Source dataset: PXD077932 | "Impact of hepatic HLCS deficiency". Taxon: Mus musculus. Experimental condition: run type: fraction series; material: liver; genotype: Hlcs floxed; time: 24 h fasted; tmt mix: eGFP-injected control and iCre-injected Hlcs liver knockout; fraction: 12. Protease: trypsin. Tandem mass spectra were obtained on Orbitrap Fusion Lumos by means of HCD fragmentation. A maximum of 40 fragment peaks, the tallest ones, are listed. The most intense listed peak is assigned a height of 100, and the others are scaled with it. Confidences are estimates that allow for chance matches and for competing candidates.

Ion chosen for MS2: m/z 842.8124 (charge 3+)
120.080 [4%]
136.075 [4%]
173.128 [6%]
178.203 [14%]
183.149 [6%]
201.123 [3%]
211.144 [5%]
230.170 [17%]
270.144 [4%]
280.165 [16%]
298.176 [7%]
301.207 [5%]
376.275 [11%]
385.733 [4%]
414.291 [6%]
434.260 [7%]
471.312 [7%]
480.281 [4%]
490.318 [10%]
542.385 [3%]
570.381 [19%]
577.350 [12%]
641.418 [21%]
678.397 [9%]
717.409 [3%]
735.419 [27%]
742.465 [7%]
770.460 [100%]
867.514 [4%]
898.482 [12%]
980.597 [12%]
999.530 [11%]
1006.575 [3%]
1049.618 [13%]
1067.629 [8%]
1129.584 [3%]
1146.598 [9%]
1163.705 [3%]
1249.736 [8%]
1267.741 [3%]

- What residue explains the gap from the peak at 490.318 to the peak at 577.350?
  The observed gap, 87.032, agrees with the residue mass of serine (S), 87.032.

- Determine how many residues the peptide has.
  The peptide is 20 residues long.

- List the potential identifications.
  [TMT6plex]-AIGVAEPLSISIFTYGTSNK[TMT6plex]
Certainty: confident, 99%

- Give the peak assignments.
  120.080 [immonium F] | 136.075 [immonium Y] | 173.128 [LS-CO internal] | 183.149 [PL-CO internal] | 201.123 [LS internal] | 211.144 [PL internal] | 230.170 [cleaved tag] | 280.165 [PLS-H2O internal] | 298.176 [PLS internal] | 301.207 [b1] | 376.275 [y1] | 414.291 [b2] | 471.312 [b3] | 490.318 [y2] | 542.385 [a4] | 570.381 [b4] | 577.350 [y3] | 641.418 [b5] | 678.397 [y4] | 717.409 [y5-H2O] | 735.419 [y5] | 742.465 [a6] | 770.460 [b6] | 867.514 [b7] | 898.482 [y6] | 980.597 [b8] | 999.530 [y7] | 1049.618 [b9-H2O] | 1067.629 [b9] | 1146.598 [y8] | 1249.736 [b11-H2O] | 1267.741 [b11]